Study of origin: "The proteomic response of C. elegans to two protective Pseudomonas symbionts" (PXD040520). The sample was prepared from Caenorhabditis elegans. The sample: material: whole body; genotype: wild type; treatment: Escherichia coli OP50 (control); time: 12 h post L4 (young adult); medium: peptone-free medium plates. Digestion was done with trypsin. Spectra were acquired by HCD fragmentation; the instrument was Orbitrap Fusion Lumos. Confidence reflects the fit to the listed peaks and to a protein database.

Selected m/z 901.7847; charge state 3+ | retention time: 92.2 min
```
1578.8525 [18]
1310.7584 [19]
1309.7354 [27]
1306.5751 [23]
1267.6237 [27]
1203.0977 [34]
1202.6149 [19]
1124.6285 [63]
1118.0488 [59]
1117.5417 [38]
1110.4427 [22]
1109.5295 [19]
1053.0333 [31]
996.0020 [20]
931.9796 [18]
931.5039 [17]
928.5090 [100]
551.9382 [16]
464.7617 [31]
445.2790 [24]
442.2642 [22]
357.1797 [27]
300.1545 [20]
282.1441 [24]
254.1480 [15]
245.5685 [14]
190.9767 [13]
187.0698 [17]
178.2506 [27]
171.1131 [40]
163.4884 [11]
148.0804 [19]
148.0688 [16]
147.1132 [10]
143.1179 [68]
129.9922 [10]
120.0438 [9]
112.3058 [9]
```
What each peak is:
| m/z | ion |
|---|---|
| 147.1132 | y1 |
| 445.2790 | y4 |
| 928.5090 | y9 |
| 464.7617 | y9++ |
| 1124.6285 | y11 |
| 1309.7354 | y13 |
| 996.0020 | y18++ |
| 1053.0333 | y19++ |
| 1117.5417 | y20++ |
| 1202.6149 | y22++ |
| 171.1131 | b2 |
| 300.1545 | b3 |
| 357.1797 | b4 |
| 282.1441 | b3-H2O |
| 143.1179 | a2 |
| 187.0698 | internal EG |
| 1118.0488 | y20++ isotope |
Putative peptide: GIEGIENEDNWHGKPVPEGTVNAIK
Certainty: 90%
Could also be: none close
Modified residues: none | Calculated mass: 2702.3300 Da | Error: +0.8 ppm | Explained intensity: 62% | Bonds covered: 11 of 24 | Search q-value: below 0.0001 | Protein: transketolase (tkt-1, O17759) | Taxon: Caenorhabditis elegans | Neutral mass: 2702.332 Da | Residues whose order the peaks leave open: G1-I2, E8-H12, G13-K14, P15-V16, P17-V21, N22-I24